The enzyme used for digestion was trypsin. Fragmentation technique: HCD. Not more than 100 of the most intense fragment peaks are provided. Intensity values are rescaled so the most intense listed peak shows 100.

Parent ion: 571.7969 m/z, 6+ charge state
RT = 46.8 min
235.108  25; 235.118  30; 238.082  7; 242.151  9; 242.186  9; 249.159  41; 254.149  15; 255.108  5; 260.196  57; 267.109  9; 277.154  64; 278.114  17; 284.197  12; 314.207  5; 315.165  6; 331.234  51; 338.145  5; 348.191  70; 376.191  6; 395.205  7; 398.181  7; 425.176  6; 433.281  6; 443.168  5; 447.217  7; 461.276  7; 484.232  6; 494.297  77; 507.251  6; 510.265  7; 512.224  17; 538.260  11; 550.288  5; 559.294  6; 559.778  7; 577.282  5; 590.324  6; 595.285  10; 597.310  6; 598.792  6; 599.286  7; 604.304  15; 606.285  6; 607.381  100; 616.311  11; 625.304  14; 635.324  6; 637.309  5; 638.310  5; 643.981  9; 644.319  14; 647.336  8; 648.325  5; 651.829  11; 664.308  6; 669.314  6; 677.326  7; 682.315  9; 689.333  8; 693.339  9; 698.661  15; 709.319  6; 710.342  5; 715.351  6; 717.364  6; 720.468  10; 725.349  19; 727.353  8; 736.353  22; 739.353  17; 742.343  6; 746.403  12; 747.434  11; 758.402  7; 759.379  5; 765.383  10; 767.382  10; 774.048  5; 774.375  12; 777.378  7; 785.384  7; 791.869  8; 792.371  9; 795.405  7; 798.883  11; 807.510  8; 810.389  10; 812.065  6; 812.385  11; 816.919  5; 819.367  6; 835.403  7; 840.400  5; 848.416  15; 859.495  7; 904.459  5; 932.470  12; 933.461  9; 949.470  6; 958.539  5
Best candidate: LSAEHGSLHK[Carbamidomethyl]NAM[Oxidation]FVPHYNLNANSIIYALK
Reliability: 65%
Next best: LSAEHGSLH[Carbamidomethyl]KNAM[Oxidation]FVPHYNLNANSIIYALK (prob. 25%)
The doubt is over which residue is modified.
Precursor neutral mass: 3424.738 Da
Ions assigned under the best match: y5 = 607.381; y4 = 494.297; internal-IYA = 348.191; internal-IY = 277.154; y2 = 260.196; y3 = 331.234; internal-IY-CO = 249.159; internal-PH = 235.118; internal-YA = 235.108; b19(3+) = 736.353; b13(2+) = 725.349; internal-PHYN = 512.224; internal-YN = 278.114; internal-PHYNLN = 739.353; b3-H2O = 254.149; b15(2+) = 848.416; b17(3+)+i = 644.319; b9 = 932.470; b20(3+)+i = 774.375; b11(2+) = 616.311; b5 = 538.260; b12(2+) = 651.829; b14(2+) = 798.883; b6 = 595.285; y6 = 720.468; y2-H2O = 242.186; b17(3+) = 643.981; internal-EH = 267.109; b7 = 682.315; y7 = 807.510; a5 = 510.265; y8(2+) = 461.276; internal-HGSL = 395.205; b8 = 795.405; internal-PHY = 398.181; b8-H2O = 777.378; internal-NSI = 315.165; b21(3+) = 812.065; b10(2+) = 559.294; internal-SAEH = 425.176; b7-H2O = 664.308; b20(3+) = 774.048; b6-H2O = 577.282; b10-H2O(2+) = 550.288; a9 = 904.459; y3-NH3 = 314.207; internal-AEH = 338.145